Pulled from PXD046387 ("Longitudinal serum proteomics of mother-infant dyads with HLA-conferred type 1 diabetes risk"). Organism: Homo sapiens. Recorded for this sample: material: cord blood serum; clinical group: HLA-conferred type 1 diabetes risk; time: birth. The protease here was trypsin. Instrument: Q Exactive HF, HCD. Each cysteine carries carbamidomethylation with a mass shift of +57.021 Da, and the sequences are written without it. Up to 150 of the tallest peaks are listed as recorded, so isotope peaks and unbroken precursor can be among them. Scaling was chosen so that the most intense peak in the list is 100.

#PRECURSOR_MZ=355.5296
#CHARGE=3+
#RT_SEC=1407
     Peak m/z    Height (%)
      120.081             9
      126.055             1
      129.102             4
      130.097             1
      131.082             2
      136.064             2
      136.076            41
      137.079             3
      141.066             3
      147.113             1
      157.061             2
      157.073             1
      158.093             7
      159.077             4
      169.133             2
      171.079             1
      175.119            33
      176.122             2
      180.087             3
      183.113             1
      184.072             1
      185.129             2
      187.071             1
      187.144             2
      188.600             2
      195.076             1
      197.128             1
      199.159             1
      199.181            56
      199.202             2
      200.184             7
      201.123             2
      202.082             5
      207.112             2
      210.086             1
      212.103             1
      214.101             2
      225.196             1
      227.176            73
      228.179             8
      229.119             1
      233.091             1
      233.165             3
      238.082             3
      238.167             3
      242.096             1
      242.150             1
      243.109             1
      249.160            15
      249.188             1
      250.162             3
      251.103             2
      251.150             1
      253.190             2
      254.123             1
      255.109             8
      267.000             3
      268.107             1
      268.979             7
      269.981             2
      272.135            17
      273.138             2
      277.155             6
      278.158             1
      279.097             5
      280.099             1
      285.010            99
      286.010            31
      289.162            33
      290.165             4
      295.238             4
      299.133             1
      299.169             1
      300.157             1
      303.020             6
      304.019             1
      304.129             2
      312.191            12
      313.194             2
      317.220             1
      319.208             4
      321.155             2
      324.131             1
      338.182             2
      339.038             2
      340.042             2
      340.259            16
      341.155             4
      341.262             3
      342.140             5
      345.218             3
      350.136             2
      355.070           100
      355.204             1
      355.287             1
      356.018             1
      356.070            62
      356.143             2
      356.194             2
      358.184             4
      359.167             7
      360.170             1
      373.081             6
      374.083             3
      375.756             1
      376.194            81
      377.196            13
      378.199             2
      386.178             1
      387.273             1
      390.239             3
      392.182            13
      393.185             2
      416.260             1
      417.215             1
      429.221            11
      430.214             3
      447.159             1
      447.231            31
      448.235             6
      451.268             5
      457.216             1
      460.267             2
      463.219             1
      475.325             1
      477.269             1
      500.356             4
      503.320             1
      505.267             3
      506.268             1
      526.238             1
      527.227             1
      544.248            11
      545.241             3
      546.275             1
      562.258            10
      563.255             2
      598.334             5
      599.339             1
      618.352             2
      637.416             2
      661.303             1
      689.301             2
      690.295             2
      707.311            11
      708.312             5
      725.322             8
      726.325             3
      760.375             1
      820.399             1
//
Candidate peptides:
1) LLIYDASNR (prob. 99%)
Chemical formula: C47H77N13O15
Explained intensity: 54%
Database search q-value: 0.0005
Annotated peaks: 376.194 y(3), 227.176 b(2), 199.181 a(2), 136.076 Y immonium, 175.119 y(1), 289.162 y(2), 447.231 y(4), 272.135 y(2)-NH3, 340.259 b(3), 249.160 internal IY-CO, 392.182 internal IYD, 377.196 y(3) M+1, 429.221 y(4)-H2O, 544.248 y(5)-H2O, 707.311 y(6)-H2O, 562.258 y(5), 228.179 b(2) M+1, 725.322 y(6), 158.093 y(1)-NH3, 359.167 y(3)-NH3, 200.184 a(2) M+1, 448.235 y(4) M+1, 277.155 internal IY, 279.097 internal YD, 202.082 internal SN, 708.312 y(6)-H2O M+1, 290.165 y(2) M+1, 358.184 y(3)-H2O, 159.077 internal AS, 137.079 Y immonium M+1, 141.066 internal AS-H2O, 341.262 b(3) M+1, 726.325 y(6) M+1, 180.087 y(3)-NH3 2+, 390.239 internal LIY, 505.267 internal LIYD, 250.162 internal IY-CO M+1, 176.122 y(1) M+1, 273.138 y(2)-NH3 M+1, 131.082 internal AS-CO, 393.185 internal IYD M+1, 378.199 y(3) M+2, 251.103 internal YD-CO, 188.600 y(3) 2+, 350.136 internal YDA, 618.352 b(5), 475.325 a(4), 360.170 y(3)-NH3 M+1, 278.158 internal IY M+1, 463.219 internal IYDA, 503.320 b(4), 280.099 internal YD M+1, 184.072 internal SN-H2O, 820.399 y(7)-H2O, 506.268 internal LIYD M+1, 187.071 internal DA